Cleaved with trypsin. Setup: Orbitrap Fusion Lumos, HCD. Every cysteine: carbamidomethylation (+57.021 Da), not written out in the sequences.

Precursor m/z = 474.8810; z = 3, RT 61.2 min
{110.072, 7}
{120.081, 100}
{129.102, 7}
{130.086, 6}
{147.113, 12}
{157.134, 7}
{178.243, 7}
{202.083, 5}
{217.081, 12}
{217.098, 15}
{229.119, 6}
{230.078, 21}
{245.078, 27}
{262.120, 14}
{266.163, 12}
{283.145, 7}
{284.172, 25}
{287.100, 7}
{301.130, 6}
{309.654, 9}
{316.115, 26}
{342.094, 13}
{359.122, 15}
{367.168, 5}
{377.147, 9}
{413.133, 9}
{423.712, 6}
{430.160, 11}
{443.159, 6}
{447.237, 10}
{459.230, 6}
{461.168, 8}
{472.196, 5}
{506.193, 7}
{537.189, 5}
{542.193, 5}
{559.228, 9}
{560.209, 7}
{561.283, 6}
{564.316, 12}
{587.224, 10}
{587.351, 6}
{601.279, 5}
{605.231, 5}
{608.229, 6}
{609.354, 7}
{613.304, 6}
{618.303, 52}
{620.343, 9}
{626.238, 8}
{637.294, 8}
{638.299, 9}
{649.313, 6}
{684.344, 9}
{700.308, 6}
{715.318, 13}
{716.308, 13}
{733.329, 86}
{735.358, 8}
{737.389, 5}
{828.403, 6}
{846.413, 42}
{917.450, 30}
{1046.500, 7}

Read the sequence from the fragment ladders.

The precursor, m/z 474.8810 with charge state 3+, has neutral mass 1421.621 Da.

y series, C-terminal residue first, counted from water plus a proton (19.018):
y1 147.113: +128.095 = K
y2 284.172: +137.059 = H
y3 447.237: +163.065 = Y
y4 561.283: +114.046 = N
y5 618.303: +57.020 = G
y6 733.329: +115.026 = D
y7 846.413: +113.084 = L/I
y8 917.450: +71.037 = A
y9 1046.500: +129.050 = E
Remainder from the last y ion to MH+: 376.13 = residues left unassigned

With a proton (1.007) as the starting point, the b ladder from the N-terminus reads:
b2 262.120: +261.113 = maybe F + N; order not shown
b3 377.147: +115.027 = D
b4 506.193: +129.046 = E

Combined: [261.113 Da]DEALDGNYHK. These steps give only the mass of each gap. Any L could be I.

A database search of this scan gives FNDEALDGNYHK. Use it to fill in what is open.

Gap 261.113 -> FN (261.111)
Calculated mass 1421.621 Da; observed 1421.621 Da.

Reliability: 0.99
Marked peaks: 120.081 -> immonium F, 733.329 -> y6, 618.303 -> y5, 846.413 -> y7, 917.450 -> y8, 245.078 -> int. DE, 316.115 -> int. DEA, 284.172 -> y2, 230.078 -> int. ND, 359.122 -> int. NDE, 262.120 -> b2, 715.318 -> y6-H2O, 716.308 -> y6-NH3, 147.113 -> y1, 217.081 -> int. DE-CO, 266.163 -> y2-H2O, 430.160 -> int. NDEA, 447.237 -> y3, 377.147 -> b3, 309.654 -> y5^2, 506.193 -> b4, 129.102 -> y1-H2O, 1046.500 -> y9, 287.100 -> int. DGN, 110.072 -> immonium H, 459.230 -> y8^2, 561.283 -> y4, 423.712 -> y7^2, 828.403 -> y7-H2O, 229.119 -> int. LD, 301.130 -> int. YH, 130.086 -> y1-NH3, 202.083 -> int. ND-CO, 367.168 -> y6^2, 472.196 -> int. GNYH, 601.279 -> y5-NH3